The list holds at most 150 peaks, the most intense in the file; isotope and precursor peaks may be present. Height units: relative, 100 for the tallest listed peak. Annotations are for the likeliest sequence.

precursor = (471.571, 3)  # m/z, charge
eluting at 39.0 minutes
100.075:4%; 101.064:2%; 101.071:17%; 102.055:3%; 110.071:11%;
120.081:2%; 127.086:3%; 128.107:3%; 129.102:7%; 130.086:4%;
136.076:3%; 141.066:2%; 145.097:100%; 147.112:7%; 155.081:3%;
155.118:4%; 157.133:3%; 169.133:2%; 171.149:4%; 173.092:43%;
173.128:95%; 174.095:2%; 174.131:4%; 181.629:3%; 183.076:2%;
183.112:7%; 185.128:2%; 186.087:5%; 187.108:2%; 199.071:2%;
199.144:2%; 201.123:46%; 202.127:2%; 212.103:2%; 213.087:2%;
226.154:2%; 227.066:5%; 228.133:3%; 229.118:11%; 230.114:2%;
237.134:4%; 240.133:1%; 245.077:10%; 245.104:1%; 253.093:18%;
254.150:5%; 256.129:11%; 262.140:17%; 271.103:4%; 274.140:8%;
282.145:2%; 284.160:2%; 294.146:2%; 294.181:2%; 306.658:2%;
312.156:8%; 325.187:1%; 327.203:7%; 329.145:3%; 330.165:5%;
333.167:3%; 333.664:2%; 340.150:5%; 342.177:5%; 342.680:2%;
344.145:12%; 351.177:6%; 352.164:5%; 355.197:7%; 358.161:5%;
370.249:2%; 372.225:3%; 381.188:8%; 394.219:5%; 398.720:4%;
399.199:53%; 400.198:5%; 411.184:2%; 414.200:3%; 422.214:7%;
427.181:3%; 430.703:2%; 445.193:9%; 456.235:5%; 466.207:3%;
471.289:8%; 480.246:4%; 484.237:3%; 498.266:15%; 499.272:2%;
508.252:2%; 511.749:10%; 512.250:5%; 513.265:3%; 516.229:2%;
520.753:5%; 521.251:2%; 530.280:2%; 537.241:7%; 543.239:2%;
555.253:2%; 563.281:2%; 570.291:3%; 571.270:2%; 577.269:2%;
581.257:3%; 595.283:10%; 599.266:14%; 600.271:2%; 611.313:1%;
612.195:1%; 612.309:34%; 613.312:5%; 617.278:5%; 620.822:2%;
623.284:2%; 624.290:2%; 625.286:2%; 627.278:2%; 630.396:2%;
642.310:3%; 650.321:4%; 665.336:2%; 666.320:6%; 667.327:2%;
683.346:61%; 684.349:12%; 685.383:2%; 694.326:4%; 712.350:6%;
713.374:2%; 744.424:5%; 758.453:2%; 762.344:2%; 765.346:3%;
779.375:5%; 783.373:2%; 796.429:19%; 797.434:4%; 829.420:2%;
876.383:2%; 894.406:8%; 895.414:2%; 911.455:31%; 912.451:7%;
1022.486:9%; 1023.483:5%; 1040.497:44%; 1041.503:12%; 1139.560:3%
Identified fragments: 147.11: y1 +K; 262.14: y2 +D; 399.20: y3 +H; 498.27: y4 +V; 612.31: y5 +N; 306.66: y5 2+; 683.35: y6 +A; 342.18: y6 2+; 796.43: y7 +I; 398.72: y7 2+; 911.46: y8 +D; 456.24: y8 2+; 1040.50: y9 +E; 520.75: y9 2+; 1139.56: y10 +V; 570.29: y10 2+; 173.09: b2 +TA; 274.14: b3 +T; 617.28: b6 +VED; 129.10: y1-H2O; 130.09: y1-NH3; 381.19: y3-H2O; 595.28: y5-NH3; 665.34: y6-H2O; 666.32: y6-NH3; 333.66: y6-NH3 2+; 1022.49: y9-H2O; 511.75: y9-H2O 2+; 155.08: b2-H2O; 256.13: b3-H2O; 355.20: b4-H2O; 484.24: b5-H2O; 599.27: b6-H2O; 712.35: b7-H2O; 625.29: b12-NH3 2+; 145.10: a2; 157.13: IA-CO internal; 173.13: TV-CO internal; 183.11: TV-H2O internal; 185.13: IA internal; 186.09: AN internal; 201.12: TV internal; 227.07: ED-H2O internal; 229.12: VE internal; 237.13: VH internal; 245.08: ED internal; 253.09: HD internal; 312.16: TVE-H2O internal; 330.17: TVE internal; 340.15: EDI-H2O internal; 344.15: VED internal; 351.18: NVH internal; 352.16: VHD internal; 358.16: EDI internal; 414.20: DIAN internal; 422.21: ANVH internal; 445.19: TVED internal; 466.21: NVHD internal; 102.06: imm. E; 110.07: imm. H; 174.10: b2 13C; 174.13: TV-CO internal 13C; 202.13: TV internal 13C; 342.68: y6 2+ 13C; 400.20: y3 13C; 499.27: y4 13C; 512.25: y9-H2O 2+ 13C; 521.25: y9 2+ 13C; 600.27: b6-H2O 13C; 613.31: y5 13C; 667.33: y6-NH3 13C; 684.35: y6 13C; 797.43: y7 13C; 912.45: y8 13C; 1023.48: y9-H2O 13C; 1041.50: y9 13C
Best hit: TATVEDIANVHDK
Reliability: very high, 99%
PTMs: none
Calculated mass: 1411.6943 Da
Share of listed intensity explained: 81%
Backbone bonds with an ion: 11 of 12
Measured neutral mass: 1411.691 Da
Stretches of unproven order: T1-A2

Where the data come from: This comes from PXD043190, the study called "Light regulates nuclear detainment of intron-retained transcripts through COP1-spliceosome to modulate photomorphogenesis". Sample: Arabidopsis thaliana. The sample: genotype: DCS2 overexpression (YFP tag); treatment: immunoprecipitation bait DCS2 (YFP tag). Digested with trypsin. The peptide ions were fragmented by HCD; the mass spectrometer was Orbitrap Fusion.